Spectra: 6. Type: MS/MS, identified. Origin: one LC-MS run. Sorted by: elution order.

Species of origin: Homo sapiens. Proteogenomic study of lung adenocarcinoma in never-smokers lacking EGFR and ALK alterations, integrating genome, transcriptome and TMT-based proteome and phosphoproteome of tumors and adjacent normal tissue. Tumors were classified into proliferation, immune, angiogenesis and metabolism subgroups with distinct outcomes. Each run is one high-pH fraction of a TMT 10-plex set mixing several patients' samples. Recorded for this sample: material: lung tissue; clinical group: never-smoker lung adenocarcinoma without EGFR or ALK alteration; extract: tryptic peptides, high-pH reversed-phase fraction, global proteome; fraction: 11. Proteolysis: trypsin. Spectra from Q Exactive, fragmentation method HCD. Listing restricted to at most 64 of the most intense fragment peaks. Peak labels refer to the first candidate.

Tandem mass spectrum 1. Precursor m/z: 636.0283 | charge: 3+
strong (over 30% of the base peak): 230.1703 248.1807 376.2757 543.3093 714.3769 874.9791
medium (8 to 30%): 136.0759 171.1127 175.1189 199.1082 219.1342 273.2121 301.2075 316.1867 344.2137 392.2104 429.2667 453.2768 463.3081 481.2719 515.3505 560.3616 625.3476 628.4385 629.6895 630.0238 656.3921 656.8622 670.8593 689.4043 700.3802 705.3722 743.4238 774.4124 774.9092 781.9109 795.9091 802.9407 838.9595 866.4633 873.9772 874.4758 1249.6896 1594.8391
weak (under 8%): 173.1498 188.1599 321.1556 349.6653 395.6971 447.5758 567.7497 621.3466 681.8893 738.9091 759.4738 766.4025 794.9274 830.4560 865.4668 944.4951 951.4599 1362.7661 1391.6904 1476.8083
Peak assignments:
intact tag	230.1703
y1	376.2757
b3	543.3093
b1	301.2075
b2	429.2667
a1	273.2121
b4	656.3921
y9	1249.6896
precursor-NH3+++	630.0238
y3-NH3	628.4385
y2-NH3	515.3505
y12++	802.9407
y9++	625.3476
precursor-H2O+++	629.6895
b5	743.4238
y4-NH3	759.4738
b6	830.4560
y11++	738.9091
y11	1476.8083
y10++	681.8893
y10	1362.7661
b7	944.4951
Interpretation: [TMT6plex]-AQNISSNANMLRK[TMT6plex] picked at isotope +1 0.99
Monoisotopic mass: 1904.0668 Da
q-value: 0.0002
Species: Homo sapiens
Neutral mass: 1905.063 Da (M+1 peak)
Order not fixed by the main ion series: A8-R12

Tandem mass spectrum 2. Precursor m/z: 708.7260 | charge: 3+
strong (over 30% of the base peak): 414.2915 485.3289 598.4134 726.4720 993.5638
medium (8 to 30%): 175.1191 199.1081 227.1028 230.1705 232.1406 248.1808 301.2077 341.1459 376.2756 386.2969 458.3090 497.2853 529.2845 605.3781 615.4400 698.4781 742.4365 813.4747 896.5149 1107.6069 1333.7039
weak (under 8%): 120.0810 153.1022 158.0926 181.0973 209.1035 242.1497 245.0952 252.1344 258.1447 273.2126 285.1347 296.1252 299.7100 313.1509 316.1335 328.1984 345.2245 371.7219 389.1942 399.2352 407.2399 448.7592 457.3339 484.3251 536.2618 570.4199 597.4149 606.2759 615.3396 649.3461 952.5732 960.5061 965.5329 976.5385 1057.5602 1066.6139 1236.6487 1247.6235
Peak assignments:
b3	485.3289
b5	726.4720
b4	598.4134
y9-CH4SO	993.5638
b2	414.2915
y5	605.3781
b1	301.2077
intact tag	230.1705
y7	813.4747
y6	742.4365
int. PE	227.1028
y4	458.3090
y12-CH4SO	1333.7039
y9-CH4SO++	497.2853
int. PEN	341.1459
a5	698.4781
y9++	529.2845
y10-CH4SO	1107.6069
y1	175.1191
a2	386.2969
int. PE-CO	199.1081
y2	232.1406
y8-CH4SO	896.5149
y3	345.2245
a1	273.2126
a3	457.3339
a4	570.4199
y6++	371.7219
immonium F	120.0810
int. PM[Oxidation]	245.0952
y9	1057.5602
int. HF	285.1347
y11-CH4SO	1236.6487
int. AH	209.1035
y1-NH3	158.0926
b7	952.5732
b8	1066.6139
y3-NH3	328.1984
y7++	407.2399
int. PM[Oxidation]A	316.1335
int. LQ	242.1497
y8	960.5061
Interpretation: [TMT6plex]-AIALQPENPM[Oxidation]AHFLLGR picked at isotope +1 0.98
Monoisotopic mass: 2122.1560 Da
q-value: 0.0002
Species: Homo sapiens
Neutral mass: 2123.156 Da (M+1 peak)
Order not fixed by the main ion series: P6-E7

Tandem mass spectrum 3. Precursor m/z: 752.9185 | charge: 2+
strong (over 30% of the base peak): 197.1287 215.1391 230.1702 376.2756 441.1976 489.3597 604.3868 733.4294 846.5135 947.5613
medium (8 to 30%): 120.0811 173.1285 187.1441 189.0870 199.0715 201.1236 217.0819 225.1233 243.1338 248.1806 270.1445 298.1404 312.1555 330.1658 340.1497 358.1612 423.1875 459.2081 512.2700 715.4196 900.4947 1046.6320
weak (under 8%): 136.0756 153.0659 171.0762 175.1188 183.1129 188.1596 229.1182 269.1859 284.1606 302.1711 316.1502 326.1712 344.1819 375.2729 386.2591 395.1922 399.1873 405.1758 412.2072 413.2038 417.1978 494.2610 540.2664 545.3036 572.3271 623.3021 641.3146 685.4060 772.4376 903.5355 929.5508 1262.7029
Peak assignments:
y2	489.3597
y1	376.2756
y6	947.5613
y4	733.4294
intact tag	230.1702
y3	604.3868
a2	215.1391
b4-H2O	441.1976
y5	846.5135
b2-H2O	225.1233
int. DT	217.0819
int. DT-H2O	199.0715
b3-H2O	340.1497
b2	243.1338
b4	459.2081
y7	1046.6320
b3	358.1612
int. DTV-H2O	298.1404
int. TV-CO	173.1285
y4-H2O	715.4196
int. TV	201.1236
int. DT-CO	189.0870
a3	330.1658
int. TVT-H2O	284.1606
int. LD	229.1182
b5-H2O	540.2664
int. TLE-H2O	326.1712
b6-H2O	641.3146
y6-H2O	929.5508
int. TLE	344.1819
int. TVT	302.1711
y9	1262.7029
int. DTVT	417.1978
int. TV-H2O	183.1129
int. DTV	316.1502
Interpretation: ELDTVTLEDIK[TMT6plex] 0.99
Monoisotopic mass: 1503.8235 Da
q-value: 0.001
Species: Homo sapiens
Neutral mass: 1503.822 Da
Order not fixed by the main ion series: E1-L2

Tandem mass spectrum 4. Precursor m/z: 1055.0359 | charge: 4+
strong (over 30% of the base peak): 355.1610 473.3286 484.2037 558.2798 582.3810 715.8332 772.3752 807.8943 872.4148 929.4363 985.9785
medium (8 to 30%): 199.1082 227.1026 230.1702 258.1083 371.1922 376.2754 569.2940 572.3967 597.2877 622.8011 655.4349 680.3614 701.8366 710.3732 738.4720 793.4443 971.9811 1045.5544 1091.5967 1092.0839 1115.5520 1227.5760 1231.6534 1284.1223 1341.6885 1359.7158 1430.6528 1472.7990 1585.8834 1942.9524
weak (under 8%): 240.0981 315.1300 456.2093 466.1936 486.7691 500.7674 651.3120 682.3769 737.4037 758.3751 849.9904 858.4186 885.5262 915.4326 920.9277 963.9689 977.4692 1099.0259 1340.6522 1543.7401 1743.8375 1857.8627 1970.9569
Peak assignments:
y2	473.3286
b15++	929.4363
b11++	715.8332
b8++	558.2798
b16++	985.9785
b14++	872.4148
int. PEQE	484.2037
b13++	807.8943
b12++	772.3752
int. PEQ	355.1610
int. PEQEI	597.2877
b8	1115.5520
y3	572.3967
y1	376.2754
y7-CH4SO	1045.5544
int. PEQEIL	710.3732
b20++	1227.5760
int. PE	227.1026
y9-CH4SO	1231.6534
intact tag	230.1702
b11	1430.6528
int. EQ	258.1083
y10-CH4SO	1359.7158
b9++	622.8011
y11-CH4SO	1472.7990
y4-CH4SO	655.4349
int. QEI	371.1922
a16	1942.9524
y12-CH4SO	1585.8834
b21++	1284.1223
int. PE-CO	199.1082
b18++	1099.0259
b16	1970.9569
b10++	651.3120
int. AEN	315.1300
b12	1543.7401
b16-NH3++	977.4692
b15-NH3++	920.9277
int. EQ-H2O	240.0981
b15	1857.8627
y6-CH4SO	885.5262
b7++	500.7674
b22++	1340.6522
b14	1743.8375
Interpretation: [TMT6plex]-EERGEAVDEGEIAENLPEQEILIQSVC[Carbamidomethyl]ETM[Oxidation]VPK[TMT6plex] picked at isotope +1 0.98
Monoisotopic mass: 4215.0969 Da
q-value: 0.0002
Species: Homo sapiens
Neutral mass: 4216.114 Da (M+1 peak)
Order not fixed by the main ion series: E1-V7, P17-E18, Q19-E20, I23-M30

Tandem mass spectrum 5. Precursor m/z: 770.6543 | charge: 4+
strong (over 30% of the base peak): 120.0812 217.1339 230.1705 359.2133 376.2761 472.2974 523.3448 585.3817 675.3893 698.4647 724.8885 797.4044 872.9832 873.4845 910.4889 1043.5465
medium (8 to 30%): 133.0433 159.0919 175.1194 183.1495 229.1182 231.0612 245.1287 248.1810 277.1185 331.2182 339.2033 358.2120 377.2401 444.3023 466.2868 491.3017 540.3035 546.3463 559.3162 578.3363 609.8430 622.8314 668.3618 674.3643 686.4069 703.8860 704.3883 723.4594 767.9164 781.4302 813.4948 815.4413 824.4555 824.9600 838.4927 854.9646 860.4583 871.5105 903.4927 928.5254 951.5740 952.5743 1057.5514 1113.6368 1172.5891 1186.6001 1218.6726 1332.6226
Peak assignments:
y1	376.2761
intact tag	230.1705
b3	585.3817
y4	675.3893
y12++ iso1	873.4845
immonium F	120.0812
b2	472.2974
y12++	872.9832
b1	359.2133
b7	1043.5465
b4	698.4647
b5	813.4948
b6	928.5254
immonium W	159.0919
b8	1172.5891
y3	578.3363
int. PLQ	339.2033
y10++	767.9164
y11++ iso1	824.9600
a2	444.3023
y9++ iso1	704.3883
immonium C(cam)	133.0433
int. LD	229.1182
int. DD	231.0612
y9++	703.8860
a1	331.2182
y2	491.3017
b9	1332.6226
y11++	824.4555
Interpretation: [TMT6plex]-EIILDDDEC[Carbamidomethyl]PLQIFREWPSDK[TMT6plex] picked at isotope +3 0.90
Monoisotopic mass: 3075.5629 Da
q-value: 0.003
Species: Homo sapiens
Neutral mass: 3078.588 Da (M+3 peak)
Order not fixed by the main ion series: I13-W17

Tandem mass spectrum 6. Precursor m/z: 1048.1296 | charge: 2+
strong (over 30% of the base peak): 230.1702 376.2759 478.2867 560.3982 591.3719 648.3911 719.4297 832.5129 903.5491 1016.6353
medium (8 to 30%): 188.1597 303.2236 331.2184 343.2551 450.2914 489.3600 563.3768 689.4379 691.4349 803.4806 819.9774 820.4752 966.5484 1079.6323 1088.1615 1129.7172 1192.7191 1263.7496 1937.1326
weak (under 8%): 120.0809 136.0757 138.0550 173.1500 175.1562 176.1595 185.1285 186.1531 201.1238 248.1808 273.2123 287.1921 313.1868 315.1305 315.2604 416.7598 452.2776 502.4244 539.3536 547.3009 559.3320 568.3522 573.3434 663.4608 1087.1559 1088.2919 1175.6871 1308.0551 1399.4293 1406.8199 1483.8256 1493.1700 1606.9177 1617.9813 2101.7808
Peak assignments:
intact tag	230.1702
b7	903.5491
b5	719.4297
y1	376.2759
b6	832.5129
b4	648.3911
b2	478.2867
b8	1016.6353
y3	560.3982
b3	591.3719
y6	966.5484
y2	489.3600
b1	331.2184
y7	1079.6323
y8	1192.7191
y4	689.4379
a2	450.2914
b9	1129.7172
a5	691.4349
y9	1263.7496
a1	303.2236
a3	563.3768
y5	803.4806
immonium Y	136.0757
int. GALA	313.1868
b13	1606.9177
b11	1406.8199
immonium F	120.0809
y13	1617.9813
y8-NH3	1175.6871
int. AL	185.1285
int. NEA	315.1305
Interpretation: [TMT6plex]-TFLGALALIYNEALK[TMT6plex] 0.99
Monoisotopic mass: 2094.2495 Da
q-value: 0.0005
Species: Homo sapiens
Neutral mass: 2094.245 Da
Order not fixed by the main ion series: none